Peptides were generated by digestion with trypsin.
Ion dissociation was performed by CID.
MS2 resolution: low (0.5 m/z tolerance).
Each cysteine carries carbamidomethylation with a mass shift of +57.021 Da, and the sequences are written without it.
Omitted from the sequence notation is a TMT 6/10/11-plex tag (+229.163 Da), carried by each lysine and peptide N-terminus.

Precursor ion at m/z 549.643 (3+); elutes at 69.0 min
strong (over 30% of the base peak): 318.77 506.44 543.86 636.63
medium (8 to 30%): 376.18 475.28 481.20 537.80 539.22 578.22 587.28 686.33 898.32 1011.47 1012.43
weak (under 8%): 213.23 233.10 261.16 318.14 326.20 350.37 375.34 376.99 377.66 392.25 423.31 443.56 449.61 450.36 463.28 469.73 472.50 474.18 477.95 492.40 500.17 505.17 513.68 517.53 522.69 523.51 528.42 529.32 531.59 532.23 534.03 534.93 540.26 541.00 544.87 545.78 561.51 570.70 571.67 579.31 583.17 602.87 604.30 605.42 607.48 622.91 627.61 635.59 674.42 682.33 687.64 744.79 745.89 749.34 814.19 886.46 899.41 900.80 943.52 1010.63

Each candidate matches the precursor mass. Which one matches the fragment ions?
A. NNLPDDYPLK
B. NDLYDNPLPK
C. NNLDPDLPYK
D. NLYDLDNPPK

Option C.

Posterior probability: 0.98
Peaks accounted for:
y3^2+	318.77
y4^2+	375.34
y1	376.18
y1 M+1	376.99
b6^2+	449.61
y6^2+	481.20
b7^2+	506.44
y2 or y7^2+	539.22
precursor-H2O^3+	543.86
b9^2+	636.63
b4	686.33
b6	898.32
b6 M+1	899.41
b7	1011.47
b7 M+1	1012.43